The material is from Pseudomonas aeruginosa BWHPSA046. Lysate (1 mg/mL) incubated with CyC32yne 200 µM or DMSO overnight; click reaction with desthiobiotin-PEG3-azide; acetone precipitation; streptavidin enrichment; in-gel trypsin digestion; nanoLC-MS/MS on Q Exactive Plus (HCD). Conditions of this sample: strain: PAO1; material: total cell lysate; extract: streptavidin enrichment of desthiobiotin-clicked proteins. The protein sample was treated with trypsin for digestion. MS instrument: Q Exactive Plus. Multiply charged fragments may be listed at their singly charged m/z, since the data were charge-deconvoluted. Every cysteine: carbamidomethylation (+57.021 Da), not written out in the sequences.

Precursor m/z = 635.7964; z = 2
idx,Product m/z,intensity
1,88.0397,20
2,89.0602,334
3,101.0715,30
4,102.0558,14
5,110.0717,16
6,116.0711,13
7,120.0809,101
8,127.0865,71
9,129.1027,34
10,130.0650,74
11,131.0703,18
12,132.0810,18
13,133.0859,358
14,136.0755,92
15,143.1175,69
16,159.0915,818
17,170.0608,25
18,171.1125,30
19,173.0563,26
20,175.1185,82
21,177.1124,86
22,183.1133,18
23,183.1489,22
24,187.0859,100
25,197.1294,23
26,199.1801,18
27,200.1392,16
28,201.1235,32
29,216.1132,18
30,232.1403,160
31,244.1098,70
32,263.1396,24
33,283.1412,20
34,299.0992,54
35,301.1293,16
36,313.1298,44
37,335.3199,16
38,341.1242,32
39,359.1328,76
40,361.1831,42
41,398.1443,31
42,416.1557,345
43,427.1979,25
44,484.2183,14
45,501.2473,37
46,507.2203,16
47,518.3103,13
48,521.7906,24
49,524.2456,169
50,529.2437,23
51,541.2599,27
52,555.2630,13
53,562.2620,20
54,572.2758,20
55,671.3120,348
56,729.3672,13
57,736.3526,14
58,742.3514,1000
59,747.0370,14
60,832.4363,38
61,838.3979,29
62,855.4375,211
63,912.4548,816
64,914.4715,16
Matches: {"DGWGIAFYEGR": "99%"}
PTMs: none
Chemical formula: C59H79N15O17
Monoisotopic mass: 1269.5778 Da
Precursor error: +0.3 ppm
Backbone bonds with an ion: 9 of 10
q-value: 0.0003
Peaks accounted for: 88.0397 a1, 102.0558 imm. E, 120.0809 imm. F, 136.0755 imm. Y, 143.1175 int(GI-28), 159.0915 imm. W, 171.1125 int(GI), 173.0563 b2, 175.1185 y1, 216.1132 int(GW-28), 232.1403 y2, 244.1098 int(GW), 301.1293 int(GWG), 341.1242 b3-18, 359.1328 b3, 361.1831 y3, 398.1443 b4-18, 416.1557 b4, 501.2473 a5, 507.2203 y4-17, 524.2456 y4, 529.2437 b5, 541.2599 y9-17^2, 671.3120 y5, 742.3514 y6, 855.4375 y7, 912.4548 y8